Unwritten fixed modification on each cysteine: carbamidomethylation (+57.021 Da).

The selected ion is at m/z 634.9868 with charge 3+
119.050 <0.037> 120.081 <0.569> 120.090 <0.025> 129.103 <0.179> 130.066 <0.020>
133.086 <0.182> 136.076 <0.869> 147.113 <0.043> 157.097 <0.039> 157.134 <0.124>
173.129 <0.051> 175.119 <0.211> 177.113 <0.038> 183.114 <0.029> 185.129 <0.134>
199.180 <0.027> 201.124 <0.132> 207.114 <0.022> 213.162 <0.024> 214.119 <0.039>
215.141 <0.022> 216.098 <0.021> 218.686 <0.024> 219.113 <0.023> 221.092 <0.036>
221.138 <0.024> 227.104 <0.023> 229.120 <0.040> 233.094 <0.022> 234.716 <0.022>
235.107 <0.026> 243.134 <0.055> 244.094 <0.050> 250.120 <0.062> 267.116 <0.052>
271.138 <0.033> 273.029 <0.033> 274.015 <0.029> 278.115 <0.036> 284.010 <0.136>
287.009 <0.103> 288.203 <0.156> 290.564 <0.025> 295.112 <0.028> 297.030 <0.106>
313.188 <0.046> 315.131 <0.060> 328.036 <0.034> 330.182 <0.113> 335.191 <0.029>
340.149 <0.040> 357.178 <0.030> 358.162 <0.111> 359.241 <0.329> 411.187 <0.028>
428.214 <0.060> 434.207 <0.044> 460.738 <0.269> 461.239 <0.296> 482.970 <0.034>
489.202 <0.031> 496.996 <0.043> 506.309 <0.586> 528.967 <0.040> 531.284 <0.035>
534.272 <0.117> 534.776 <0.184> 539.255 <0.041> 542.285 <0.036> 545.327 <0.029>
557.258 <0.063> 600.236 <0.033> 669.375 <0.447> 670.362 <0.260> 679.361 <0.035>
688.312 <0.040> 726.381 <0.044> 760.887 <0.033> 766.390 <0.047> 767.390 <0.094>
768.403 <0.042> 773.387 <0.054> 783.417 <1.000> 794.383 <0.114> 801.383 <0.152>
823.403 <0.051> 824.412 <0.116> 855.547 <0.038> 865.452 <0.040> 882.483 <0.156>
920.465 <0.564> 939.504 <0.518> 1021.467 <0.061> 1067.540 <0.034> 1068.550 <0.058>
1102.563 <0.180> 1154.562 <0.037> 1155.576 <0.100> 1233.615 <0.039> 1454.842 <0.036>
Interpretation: IAQDLEMYGVNYFAIR
Posterior probability: 0.98
Modified residues: none | Elemental formula: C87H131N21O25S | Calculated mass: 1901.9346 Da | Explained intensity: 63% | Bonds covered: 13 of 15 | Species: Homo sapiens
Labelled peaks: 175.119 (y1+), 288.203 (y2+), 359.241 (y3+), 506.309 (y4+), 669.375 (y5+), 335.191 (y5++), 783.417 (y6+), 882.483 (y7+), 939.504 (y8+), 1102.563 (y9+), 1233.615 (y10+), 185.129 (b2+), 313.188 (b3+), 428.214 (b4+), 801.383 (b7+), 1021.467 (b9+), 766.390 (y6-NH3+), 865.452 (y7-NH3+), 411.187 (b4-NH3+), 157.134 (a2+), 773.387 (a7+), 129.103 (internal GV-CO), 157.097 (internal GV), 201.124 (internal DL-CO), 214.119 (internal VN), 215.141 (internal LE-CO), 216.098 (internal QD-CO), 219.113 (internal FA), 221.092 (internal YG), 229.120 (internal DL), 243.134 (internal LE), 244.094 (internal QD), 250.120 (internal NY-CO), 267.116 (internal MY-CO), 271.138 (internal GVN), 278.115 (internal NY), 295.112 (internal MY), 315.131 (internal AQD), 340.149 (internal DLE-H2O), 357.178 (internal QDL), 358.162 (internal DLE), 434.207 (internal YGVN), 489.202 (internal DLEM), 120.081 (imm. F), 136.076 (imm. Y)

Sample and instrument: Sampled organism(s): Homo sapiens. For digestion, trypsin was used. Note that fragmentation was by HCD.